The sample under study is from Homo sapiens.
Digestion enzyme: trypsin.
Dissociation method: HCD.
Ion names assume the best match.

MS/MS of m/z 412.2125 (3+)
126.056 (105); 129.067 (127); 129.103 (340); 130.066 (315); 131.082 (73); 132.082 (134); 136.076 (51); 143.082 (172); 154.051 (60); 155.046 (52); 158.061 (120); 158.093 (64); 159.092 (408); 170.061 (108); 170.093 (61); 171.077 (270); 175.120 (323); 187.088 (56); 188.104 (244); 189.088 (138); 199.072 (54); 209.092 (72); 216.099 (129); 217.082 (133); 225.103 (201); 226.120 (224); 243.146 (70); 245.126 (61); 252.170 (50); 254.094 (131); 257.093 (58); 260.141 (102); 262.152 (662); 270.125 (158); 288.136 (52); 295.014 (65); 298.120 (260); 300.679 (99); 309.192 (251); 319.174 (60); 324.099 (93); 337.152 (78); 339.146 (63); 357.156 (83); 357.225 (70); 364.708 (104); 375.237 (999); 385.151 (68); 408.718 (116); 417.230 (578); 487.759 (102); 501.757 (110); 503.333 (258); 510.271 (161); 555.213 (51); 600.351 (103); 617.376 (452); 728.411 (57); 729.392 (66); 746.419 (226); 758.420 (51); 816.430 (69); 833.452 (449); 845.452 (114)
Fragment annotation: 375.237 (y3+), 262.152 (y2+), 417.230 (y7++), 617.376 (y5+), 833.452 (y7+), 159.092 (imm. W), 175.120 (y1+), 503.333 (y4+), 309.192 (y5++), 188.104 (a2+), 746.419 (y6+), 510.271 (y8++), 270.125 (internal-TW-H2O), 189.088 (internal-SE-CO), 217.082 (internal-SE), 216.099 (b2+), 408.718 (y7-NH3++), 501.757 (y8-NH3++), 364.708 (y6-H2O++), 600.351 (y5-NH3+), 260.141 (internal-TW-CO), 300.679 (y5-NH3++), 243.146 (internal-NK), 357.225 (y3-H2O+), 816.430 (y7-NH3+), 385.151 (b3-NH3+), 729.392 (y6-NH3+), 158.093 (y1-NH3+), 245.126 (y2-NH3+), 728.411 (y6-H2O+), 199.072 (b2-NH3+), 288.136 (internal-TW), 252.170 (y4++)
First choice: NTWSENKLSR 99%
PTMs: none; Calculated mass: 1233.6102 Da; Precursor mass error: +4.4 ppm; Matched intensity: 65%; Source protein: Proline-rich protein PRCC (PRCC, Q92733); Location: 473-482; Observed mass: 1233.616 Da; Order taken from the database: N1-T2